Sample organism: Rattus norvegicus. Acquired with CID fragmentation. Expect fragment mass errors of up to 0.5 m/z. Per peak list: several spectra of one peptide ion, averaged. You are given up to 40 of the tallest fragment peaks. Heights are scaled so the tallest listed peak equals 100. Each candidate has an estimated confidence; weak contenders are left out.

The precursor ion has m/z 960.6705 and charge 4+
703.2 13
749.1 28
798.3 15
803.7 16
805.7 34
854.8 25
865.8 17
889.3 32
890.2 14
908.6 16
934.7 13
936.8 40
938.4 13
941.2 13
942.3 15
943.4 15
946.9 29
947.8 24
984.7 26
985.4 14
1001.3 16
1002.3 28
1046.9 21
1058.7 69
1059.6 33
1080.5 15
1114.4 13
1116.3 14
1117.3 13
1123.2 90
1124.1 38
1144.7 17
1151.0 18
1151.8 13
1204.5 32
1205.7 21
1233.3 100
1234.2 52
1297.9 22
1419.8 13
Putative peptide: DC[Carbamidomethyl]DPNTGEIDEEGYEDEYVLEDLEVTVADHIQK (0.99)
Share of listed intensity explained: 63%; Backbone bonds with an ion: 13 of 32; Source protein: Coatomer subunit gamma-1 (Copg1, Q4AEF8); Location: 734-766; Order not shown by the fragments: D1-N5, G7-E8, Y18-V19, L20-K33
Interpreted peaks:
703.2,b6
749.1,y13++ or y19+++
803.7,y20+++
805.7,y14++
865.8,y22+++
889.3,b8
890.2,b8 isotope
908.6,y23+++
936.8,y16++
946.9,y24+++
984.7,y25+++ or b17++
1001.3,y17++
1002.3,b9
1058.7,y18++
1080.5,y28+++
1116.3,b19++
1123.2,y19++
1204.5,y20++
1233.3,y21++
1297.9,y22++
1419.8,y24++